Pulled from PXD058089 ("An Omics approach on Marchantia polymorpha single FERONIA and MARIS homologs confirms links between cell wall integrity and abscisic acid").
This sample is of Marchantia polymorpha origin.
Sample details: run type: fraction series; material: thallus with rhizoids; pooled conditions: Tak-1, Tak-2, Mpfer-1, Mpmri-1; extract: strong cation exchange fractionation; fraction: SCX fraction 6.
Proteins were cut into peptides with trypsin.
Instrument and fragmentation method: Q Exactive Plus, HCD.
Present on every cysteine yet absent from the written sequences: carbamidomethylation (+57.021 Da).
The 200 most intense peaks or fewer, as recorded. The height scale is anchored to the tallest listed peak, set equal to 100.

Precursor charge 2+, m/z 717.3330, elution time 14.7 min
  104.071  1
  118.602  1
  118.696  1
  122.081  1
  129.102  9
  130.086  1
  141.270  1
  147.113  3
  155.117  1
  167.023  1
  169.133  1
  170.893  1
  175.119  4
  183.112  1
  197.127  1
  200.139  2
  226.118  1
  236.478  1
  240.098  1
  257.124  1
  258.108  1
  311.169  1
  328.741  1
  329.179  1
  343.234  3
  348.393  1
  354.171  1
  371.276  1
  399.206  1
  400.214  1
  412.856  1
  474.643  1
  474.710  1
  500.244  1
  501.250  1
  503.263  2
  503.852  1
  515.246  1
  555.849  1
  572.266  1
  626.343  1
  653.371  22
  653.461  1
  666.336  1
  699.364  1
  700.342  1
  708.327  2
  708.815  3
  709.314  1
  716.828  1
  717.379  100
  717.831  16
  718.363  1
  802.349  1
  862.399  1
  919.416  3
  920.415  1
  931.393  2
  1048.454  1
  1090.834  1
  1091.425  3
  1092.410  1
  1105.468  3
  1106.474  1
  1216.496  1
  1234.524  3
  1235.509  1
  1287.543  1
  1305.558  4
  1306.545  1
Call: KAEGEGTEECPVK
Estimated confidence: almost certain
PTMs: only the fixed ones
Calculated monoisotopic mass: 1432.6504 Da
Explained intensity: 26%
Bonds covered: 10 of 12
Order not fixed by the main ion series: T7-E8, P11-V12
Ions assigned:
129.102 → y1-H2O
1305.558 → y12
343.234 → y3
147.113 → y1
708.815 → precursor-NH3++
1105.468 → y10
1234.524 → y11
919.416 → y8
1091.425 → b10
200.139 → b2
503.263 → y4
708.327 → precursor-H2O++
931.393 → b9
329.179 → b3
169.133 → internal PV-CO
130.086 → y1-NH3
1106.474 → y10 iso1
515.246 → b5
1287.543 → b12
709.314 → precursor-NH3++ iso1
920.415 → y8 iso1
183.112 → b2-NH3
240.098 → internal AEG-H2O
1048.454 → y9
802.349 → b8
862.399 → y7
1216.496 → y11-H2O
311.169 → b3-H2O
572.266 → b6
197.127 → internal PV
258.108 → internal AEG